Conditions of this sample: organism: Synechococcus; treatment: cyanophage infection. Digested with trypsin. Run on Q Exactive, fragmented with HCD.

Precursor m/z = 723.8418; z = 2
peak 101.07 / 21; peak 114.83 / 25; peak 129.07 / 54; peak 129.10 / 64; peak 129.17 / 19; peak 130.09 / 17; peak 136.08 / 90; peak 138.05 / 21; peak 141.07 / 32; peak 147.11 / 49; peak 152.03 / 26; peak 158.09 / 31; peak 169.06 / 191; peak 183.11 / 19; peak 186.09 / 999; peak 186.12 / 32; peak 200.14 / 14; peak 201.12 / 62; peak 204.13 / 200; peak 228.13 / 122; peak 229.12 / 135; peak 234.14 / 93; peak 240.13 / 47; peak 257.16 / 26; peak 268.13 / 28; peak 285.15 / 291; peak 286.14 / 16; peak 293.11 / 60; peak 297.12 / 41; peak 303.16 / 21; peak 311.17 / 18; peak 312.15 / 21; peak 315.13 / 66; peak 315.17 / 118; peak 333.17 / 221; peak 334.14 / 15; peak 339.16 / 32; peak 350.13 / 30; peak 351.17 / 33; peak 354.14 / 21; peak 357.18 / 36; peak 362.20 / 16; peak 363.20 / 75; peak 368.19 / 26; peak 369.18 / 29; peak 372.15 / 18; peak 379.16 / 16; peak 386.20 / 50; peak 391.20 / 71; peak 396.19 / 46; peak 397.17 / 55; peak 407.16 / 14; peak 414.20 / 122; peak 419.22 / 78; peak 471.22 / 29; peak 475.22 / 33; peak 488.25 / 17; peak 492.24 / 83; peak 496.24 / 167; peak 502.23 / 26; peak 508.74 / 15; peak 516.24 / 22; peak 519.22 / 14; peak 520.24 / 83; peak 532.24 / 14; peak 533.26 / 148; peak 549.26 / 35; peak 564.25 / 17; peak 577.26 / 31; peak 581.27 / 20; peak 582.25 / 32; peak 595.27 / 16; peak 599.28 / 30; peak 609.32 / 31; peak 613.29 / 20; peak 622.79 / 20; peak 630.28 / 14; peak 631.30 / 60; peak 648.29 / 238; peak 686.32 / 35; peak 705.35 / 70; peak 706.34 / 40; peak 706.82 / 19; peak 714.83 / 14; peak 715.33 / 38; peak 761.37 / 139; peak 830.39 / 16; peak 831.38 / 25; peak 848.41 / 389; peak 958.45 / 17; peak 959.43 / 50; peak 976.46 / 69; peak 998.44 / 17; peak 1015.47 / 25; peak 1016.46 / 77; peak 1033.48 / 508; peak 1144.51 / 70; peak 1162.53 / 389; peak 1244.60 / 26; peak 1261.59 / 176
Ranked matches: unassigned